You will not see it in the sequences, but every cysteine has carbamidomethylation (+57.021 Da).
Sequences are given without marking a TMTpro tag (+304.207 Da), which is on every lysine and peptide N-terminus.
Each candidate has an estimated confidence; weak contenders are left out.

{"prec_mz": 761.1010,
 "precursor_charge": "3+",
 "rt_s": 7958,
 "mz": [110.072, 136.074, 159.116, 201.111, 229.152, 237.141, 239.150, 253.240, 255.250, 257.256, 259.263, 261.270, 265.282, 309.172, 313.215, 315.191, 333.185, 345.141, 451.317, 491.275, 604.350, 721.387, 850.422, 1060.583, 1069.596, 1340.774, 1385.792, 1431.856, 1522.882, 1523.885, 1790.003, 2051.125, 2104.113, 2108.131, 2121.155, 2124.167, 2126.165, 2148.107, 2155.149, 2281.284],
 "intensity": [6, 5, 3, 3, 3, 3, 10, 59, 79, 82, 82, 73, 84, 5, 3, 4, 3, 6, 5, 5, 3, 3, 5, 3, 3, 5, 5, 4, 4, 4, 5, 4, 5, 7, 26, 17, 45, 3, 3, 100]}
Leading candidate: ADMVELLGPRPFAEK, probable, 90%
Mods: only the fixed ones | Molecular formula: C91[13C]14H171N21[15N]4O28S | Theoretical neutral mass: 2280.2797 Da | Mass error: +0.6 ppm | Share of listed intensity explained: 16% | Stretches of unproven order: A1-D2, M3-V4, L6-E14
Fragment assignments: y1 = 451.317; y10 = 1431.856; b2 = 491.275; b4 = 721.387; b5 = 850.422; precursor = 2281.284

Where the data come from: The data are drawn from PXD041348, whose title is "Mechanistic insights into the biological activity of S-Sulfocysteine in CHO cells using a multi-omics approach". Taxon: Cricetulus griseus. Experimental condition: run type: fraction series; strain: CHO-K1 GS; material: cells; extract: tryptic peptides, high pH reversed-phase fraction; fraction: fraction 3. The protease here was trypsin. Analysis was carried out on timsTOF Pro.